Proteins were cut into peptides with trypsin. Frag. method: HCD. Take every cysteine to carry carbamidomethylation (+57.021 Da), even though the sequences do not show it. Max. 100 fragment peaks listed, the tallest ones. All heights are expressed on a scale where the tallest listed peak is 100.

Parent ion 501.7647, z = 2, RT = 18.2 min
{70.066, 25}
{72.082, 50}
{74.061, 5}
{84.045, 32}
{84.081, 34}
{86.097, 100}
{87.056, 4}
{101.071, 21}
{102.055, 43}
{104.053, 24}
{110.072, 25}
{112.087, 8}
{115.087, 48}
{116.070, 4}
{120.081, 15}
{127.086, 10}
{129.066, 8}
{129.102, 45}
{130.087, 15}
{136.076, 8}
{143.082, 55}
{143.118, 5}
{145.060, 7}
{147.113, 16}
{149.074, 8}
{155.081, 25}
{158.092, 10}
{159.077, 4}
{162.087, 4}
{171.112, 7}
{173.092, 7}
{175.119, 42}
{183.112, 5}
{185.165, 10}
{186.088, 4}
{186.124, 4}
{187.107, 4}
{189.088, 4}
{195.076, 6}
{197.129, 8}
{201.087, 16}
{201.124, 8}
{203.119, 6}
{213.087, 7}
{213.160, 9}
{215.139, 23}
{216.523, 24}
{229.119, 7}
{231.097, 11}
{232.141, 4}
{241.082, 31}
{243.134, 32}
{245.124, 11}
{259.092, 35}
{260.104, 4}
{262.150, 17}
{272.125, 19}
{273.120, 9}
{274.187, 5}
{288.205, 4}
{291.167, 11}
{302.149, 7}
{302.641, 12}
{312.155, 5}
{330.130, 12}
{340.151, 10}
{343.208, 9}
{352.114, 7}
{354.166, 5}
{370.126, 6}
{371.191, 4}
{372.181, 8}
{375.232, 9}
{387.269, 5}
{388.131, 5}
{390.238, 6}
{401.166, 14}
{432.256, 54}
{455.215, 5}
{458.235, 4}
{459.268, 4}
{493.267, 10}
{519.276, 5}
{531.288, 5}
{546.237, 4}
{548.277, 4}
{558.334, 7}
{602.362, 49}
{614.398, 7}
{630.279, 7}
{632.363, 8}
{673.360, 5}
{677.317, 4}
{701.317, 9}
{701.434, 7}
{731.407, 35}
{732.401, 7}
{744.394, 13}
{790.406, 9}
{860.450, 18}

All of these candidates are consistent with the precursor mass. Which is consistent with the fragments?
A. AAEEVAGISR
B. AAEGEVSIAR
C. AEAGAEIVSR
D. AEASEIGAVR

A, peptide AAEEVAGISR.

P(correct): 0.99
Explained peaks:
175.119 y1
262.150 y2
375.232 y3
432.256 y4
602.362 y6
731.407 y7
860.450 y8
143.082 b2
272.125 b3
401.166 b4
158.092 y1-NH3
245.124 y2-NH3
115.087 a2
330.130 AEE internal
72.082 imm V
84.045 imm E-H2O
86.097 imm L/I
102.055 imm E
112.087 imm R-NH3